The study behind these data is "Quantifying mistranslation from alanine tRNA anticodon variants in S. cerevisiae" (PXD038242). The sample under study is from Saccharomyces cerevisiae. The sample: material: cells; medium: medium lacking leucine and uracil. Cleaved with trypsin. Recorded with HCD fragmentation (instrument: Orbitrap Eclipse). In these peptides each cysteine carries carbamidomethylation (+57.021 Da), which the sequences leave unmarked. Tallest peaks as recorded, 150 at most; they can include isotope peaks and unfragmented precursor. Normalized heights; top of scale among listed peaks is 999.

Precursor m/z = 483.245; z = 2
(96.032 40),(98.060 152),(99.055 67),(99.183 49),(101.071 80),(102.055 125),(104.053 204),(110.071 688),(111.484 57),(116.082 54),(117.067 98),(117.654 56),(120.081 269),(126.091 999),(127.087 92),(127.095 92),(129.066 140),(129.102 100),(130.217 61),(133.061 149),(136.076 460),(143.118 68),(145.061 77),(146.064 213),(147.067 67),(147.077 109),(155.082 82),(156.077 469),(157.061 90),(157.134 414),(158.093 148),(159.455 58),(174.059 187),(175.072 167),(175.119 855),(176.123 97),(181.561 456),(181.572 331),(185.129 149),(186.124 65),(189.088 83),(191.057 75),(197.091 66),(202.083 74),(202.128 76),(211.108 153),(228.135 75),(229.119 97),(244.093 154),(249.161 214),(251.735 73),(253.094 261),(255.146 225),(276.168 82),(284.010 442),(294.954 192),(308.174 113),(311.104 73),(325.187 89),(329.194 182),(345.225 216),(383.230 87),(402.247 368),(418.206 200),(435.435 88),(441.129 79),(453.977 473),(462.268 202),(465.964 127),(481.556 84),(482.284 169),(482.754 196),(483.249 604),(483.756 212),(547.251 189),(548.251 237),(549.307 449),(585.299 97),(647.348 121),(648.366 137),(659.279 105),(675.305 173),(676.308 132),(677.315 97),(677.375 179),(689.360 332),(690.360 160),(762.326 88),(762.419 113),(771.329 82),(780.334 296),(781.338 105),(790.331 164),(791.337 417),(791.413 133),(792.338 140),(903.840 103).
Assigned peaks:
| m/z | ion |
|---|---|
| 175.119 | y1 +R |
| 345.225 | y2 +K[Acetyl] |
| 402.247 | y3 +G |
| 677.375 | y5 +QF |
| 791.413 | y6 +N |
| 175.072 | b2 +SS |
| 158.093 | y1-NH3 |
| 157.061 | b2-H2O |
| 147.077 | a2 |
| 101.071 | Imm-Q |
| 120.081 | Imm-F |
| 126.091 | Imm-K(ac)-NH3 |
| 143.118 | Imm-K(ac) |
| 127.095 | Imm-K(ac)-NH3+i |
| 176.123 | y1+i |
Ranking:
1. SSNQFGK[Acetyl]R, probability 99%
Chemical formula: C40H64N14O14 | Calculated monoisotopic mass: 964.4726 Da | Explained intensity: 21% | Bond coverage: 5 of 7 | Species: Saccharomyces cerevisiae | Measured neutral mass: 964.475 Da